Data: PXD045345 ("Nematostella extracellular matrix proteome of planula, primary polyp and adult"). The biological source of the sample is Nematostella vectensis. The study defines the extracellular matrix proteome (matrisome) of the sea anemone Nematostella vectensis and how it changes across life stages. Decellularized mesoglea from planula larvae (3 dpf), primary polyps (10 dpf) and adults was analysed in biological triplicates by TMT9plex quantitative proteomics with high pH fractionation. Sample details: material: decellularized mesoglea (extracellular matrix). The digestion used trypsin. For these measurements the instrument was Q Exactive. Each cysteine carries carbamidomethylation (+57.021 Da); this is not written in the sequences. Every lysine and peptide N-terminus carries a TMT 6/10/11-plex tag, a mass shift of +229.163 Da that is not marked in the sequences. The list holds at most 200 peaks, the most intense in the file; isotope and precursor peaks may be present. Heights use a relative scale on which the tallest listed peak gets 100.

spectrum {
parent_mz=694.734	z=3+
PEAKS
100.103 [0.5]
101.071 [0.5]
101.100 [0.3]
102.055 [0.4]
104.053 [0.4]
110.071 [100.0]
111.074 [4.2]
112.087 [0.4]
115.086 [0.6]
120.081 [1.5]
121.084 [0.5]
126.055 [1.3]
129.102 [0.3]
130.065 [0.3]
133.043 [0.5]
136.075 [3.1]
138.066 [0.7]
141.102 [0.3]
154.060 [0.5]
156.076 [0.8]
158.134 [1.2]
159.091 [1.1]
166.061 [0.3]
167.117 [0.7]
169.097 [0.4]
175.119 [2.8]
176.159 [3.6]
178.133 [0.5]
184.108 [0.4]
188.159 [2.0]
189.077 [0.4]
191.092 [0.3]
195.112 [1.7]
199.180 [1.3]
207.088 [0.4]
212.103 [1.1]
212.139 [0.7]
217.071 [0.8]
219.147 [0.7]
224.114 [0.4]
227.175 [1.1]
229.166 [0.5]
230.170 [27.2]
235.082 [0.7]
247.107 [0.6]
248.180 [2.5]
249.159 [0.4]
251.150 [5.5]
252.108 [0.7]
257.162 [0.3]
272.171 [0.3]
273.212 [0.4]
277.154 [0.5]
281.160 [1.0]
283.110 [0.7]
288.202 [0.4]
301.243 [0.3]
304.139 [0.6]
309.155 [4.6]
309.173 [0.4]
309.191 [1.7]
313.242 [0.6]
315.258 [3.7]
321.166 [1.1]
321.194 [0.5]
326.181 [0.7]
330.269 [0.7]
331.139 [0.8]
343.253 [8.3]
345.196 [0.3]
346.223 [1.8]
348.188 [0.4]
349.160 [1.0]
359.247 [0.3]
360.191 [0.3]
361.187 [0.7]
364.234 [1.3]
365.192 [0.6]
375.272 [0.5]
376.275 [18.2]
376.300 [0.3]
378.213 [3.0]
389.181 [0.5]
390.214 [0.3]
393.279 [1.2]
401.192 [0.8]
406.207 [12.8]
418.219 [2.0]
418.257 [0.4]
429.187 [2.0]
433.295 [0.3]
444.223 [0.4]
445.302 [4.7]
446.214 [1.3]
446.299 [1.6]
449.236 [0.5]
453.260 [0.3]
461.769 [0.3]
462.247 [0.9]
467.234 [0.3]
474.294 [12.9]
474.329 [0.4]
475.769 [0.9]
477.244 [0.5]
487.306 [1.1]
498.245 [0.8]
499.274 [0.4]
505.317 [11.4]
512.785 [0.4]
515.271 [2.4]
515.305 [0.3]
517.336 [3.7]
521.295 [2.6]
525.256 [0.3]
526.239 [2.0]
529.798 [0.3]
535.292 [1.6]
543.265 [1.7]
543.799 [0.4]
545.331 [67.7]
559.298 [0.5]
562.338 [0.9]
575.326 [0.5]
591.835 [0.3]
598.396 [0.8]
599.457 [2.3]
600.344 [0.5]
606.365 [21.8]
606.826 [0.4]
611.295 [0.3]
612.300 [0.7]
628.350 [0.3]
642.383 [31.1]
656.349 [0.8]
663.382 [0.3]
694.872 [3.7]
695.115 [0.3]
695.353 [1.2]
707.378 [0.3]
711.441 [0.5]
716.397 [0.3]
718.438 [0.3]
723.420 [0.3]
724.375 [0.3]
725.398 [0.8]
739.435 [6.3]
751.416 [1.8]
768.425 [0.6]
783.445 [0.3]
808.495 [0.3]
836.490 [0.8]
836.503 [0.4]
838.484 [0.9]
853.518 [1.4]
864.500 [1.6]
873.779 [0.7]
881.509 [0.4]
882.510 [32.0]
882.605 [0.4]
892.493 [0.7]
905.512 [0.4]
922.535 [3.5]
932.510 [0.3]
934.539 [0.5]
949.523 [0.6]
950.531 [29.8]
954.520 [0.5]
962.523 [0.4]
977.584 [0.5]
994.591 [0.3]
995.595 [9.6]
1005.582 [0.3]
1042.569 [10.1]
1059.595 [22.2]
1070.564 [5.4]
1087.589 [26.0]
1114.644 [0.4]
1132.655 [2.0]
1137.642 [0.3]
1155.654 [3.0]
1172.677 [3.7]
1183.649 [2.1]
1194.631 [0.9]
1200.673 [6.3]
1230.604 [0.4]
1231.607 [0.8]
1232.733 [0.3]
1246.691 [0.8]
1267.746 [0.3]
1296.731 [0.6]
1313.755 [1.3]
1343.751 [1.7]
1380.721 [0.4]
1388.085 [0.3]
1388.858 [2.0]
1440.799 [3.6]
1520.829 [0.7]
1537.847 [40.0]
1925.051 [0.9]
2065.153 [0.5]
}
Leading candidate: LMAPPPNHLIYTEK
Certainty: high
Other candidates: none close
Elemental formula: C91[13C]8H158N20[15N]2O24S
Theoretical neutral mass: 2081.1749 Da
Matched intensity: 83%
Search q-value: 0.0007
Organism: Nematostella vectensis
Stretches of unproven order: none
What each peak is: y1 (376.275); y2 (505.317); y3 (606.365); y5 (882.510); y6 (995.595); y7 (1132.655); y8 (1246.691); y9 (1343.751); y10 (1440.799); y11 (1537.847); b1 (343.253); b2 (474.294); b3 (545.331); b4 (642.383); b5 (739.435); b6 (836.490); b7 (950.531); b8 (1087.589); b9 (1200.673); b10 (1313.755); y1-17 (359.247); y2-18 (487.306); y4-18 (751.416); y5-18 (864.500); y6-18 (977.584); y7-18 (1114.644); y11-17 (1520.829); b8-17 (1070.564); b8-18^2 (535.292); b9-17 (1183.649); b9-18^2 (591.835); b10-17 (1296.731); a1 (315.258); a2 (446.299); a3 (517.336); a5 (711.441); a6 (808.495); a7 (922.535); a8 (1059.595); a9 (1172.677); int. AP-28 (141.102); int. PP-28 (167.117); int. AP (169.097); int. PN-28 (184.108); int. PP (195.112); int. LI-28 (199.180); int. PN (212.103); int. NH-28 (224.114); int. LI (227.175); int. IY-28 (249.159); int. HL (251.150); int. NH (252.108); int. IY (277.154); int. PPN (309.155); int. PNH (349.160); int. HLI (364.234); int. NHL (365.192); int. PPPN (406.207); int. PPNH (446.214); int. PNHL (462.247); int. PPPNH (543.265); int. PPNHL (559.298); int. PNHLI (575.326); int. PPPNHL (656.349); Imm-E (102.055); Imm-M (104.053); Imm-H (110.071); Imm-Y (136.075); cleaved tag (230.170); Imm-H+i (111.074)